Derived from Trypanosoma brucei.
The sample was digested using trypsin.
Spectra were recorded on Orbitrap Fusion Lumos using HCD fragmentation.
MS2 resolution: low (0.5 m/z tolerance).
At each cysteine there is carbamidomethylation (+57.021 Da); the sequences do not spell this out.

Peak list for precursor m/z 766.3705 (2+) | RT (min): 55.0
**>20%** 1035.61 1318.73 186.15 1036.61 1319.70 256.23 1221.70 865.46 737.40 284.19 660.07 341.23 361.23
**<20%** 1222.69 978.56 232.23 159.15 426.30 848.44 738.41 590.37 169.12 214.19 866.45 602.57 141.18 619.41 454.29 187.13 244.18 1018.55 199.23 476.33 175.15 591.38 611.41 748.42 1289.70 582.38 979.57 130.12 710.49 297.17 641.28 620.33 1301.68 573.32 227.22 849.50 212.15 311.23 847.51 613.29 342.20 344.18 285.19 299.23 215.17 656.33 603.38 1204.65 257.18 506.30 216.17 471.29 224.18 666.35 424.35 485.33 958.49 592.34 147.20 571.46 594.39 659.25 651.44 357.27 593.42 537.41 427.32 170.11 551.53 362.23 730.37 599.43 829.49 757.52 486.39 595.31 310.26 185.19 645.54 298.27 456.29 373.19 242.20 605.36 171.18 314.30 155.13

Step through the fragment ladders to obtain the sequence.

The precursor is at m/z 766.3705, its charge is 2+, and its neutral mass is 1530.726 Da.

y ions in order from the C-terminus, measured from water plus a proton (19.018):
y1 175.15: +156.13 = R
y2 232.23: +57.08 = G
y3 361.23: +129.00 = E
y4 476.33: +115.10 = D
y5 590.37: +114.04 = N
y6 737.40: +147.03 = F
y7 865.46: +128.06 = K/Q
y8 978.56: +113.10 = L/I
y9 1035.61: +57.05 = G
y10 1221.70: +186.09 = W
y11 1318.73: +97.03 = P
The last y ion falls 213.00 short of MH+, which corresponds to a gap that may be G + R, or N + V (this step gives no order)

For the b series, read from the N-terminus and start from a proton (1.007):
b2 214.19: +213.18 = a gap that may be G + R, or N + V (this step gives no order)
b3 311.23: +97.04 = P

Putting the steps together: {213.18}PWGL(K/Q)FNDEGR. This is not a full sequence. Any L could be I.

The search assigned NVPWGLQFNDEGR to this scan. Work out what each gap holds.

NV weighs 213.111, for the gap of 213.18.
Peptide mass: 1530.722 Da (calculated).

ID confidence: firm, 99%
Identified fragments: immonium W = 159.15, y1 = 175.15, a2 = 186.15, b2 = 214.19, y2 = 232.23, b3 = 311.23, y3 = 361.23, y3 M+1 = 362.23, y4 = 476.33, b5-NH3 = 537.41, y5-NH3 = 573.32, y5 = 590.37, y10-H2O++ = 602.57, y10++ = 611.41, y11++ = 660.07, y6 = 737.40, y6 M+1 = 738.41, y7-H2O = 847.51, y7-NH3 = 848.44, y7-NH3 M+1 = 849.50, y7 = 865.46, y7 M+1 = 866.45, y8 = 978.56, y8 M+1 = 979.57, y9-NH3 = 1018.55, y9 = 1035.61, y9 M+1 = 1036.61, y10-NH3 = 1204.65, y10 = 1221.70, y10 M+1 = 1222.69, y11-NH3 = 1301.68, y11 = 1318.73, y11 M+1 = 1319.70